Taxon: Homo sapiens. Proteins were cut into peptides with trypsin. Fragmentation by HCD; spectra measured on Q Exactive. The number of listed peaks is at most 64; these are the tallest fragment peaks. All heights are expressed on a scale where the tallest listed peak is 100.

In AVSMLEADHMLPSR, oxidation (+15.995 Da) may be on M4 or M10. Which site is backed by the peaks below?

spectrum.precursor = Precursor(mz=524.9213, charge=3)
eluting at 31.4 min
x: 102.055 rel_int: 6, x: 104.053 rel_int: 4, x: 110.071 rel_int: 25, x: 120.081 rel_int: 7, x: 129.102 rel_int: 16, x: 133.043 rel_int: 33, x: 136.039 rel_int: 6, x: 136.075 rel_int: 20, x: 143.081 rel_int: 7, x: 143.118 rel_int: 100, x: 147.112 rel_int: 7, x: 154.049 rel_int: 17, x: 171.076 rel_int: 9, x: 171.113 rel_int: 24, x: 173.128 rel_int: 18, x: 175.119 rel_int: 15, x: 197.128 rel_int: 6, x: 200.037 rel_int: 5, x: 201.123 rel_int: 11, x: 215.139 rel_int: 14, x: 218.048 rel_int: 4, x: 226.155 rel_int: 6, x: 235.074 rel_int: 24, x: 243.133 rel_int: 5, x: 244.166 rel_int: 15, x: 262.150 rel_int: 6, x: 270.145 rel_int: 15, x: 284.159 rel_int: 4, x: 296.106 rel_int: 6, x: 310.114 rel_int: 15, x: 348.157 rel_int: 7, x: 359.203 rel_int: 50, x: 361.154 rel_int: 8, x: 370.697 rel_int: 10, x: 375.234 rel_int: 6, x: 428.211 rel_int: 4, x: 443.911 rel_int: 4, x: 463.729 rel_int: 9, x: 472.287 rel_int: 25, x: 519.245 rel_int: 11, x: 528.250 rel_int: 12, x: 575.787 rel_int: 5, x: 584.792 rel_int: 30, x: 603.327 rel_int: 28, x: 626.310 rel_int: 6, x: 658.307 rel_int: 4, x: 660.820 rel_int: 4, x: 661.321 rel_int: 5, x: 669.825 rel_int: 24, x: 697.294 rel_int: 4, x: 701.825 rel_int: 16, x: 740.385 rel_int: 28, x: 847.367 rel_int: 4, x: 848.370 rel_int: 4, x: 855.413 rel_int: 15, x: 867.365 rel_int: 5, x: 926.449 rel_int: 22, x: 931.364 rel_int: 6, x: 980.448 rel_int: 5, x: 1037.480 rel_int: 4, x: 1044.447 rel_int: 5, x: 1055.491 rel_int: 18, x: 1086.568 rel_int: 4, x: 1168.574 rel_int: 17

M4 is the site: AVSM(ox)LEADHMLPSR. The signal assigned to y10++ at 584.792, y5 at 603.327 and y6 at 740.385 is compatible with M4 and not with M10.

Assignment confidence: 0.99
Peak identities:
- a2, 143.118
- y3, 359.203
- y10++, 584.792
- y6, 740.385
- y5, 603.327
- y4, 472.287
- imm H, 110.071
- y12-CH4SO++, 669.825
- b2, 171.113
- SM(ox) internal, 235.074
- y8, 926.449
- y9, 1055.491
- y10, 1168.574
- y12++, 701.825
- y1, 175.119
- y7, 855.413
- LE-CO internal, 215.139
- y9++, 528.250
- parent-NH3+++, 519.245
- y6++, 370.697
- y8++, 463.729
- SM(ox)L internal, 348.157
- y2, 262.150
- y11-CH4SO++, 626.310
- imm E, 102.055
- y10-H2O++, 575.787
- LE internal, 243.133
- y11++, 658.307
- y7++, 428.211
- y9-H2O, 1037.480
- imm M, 104.053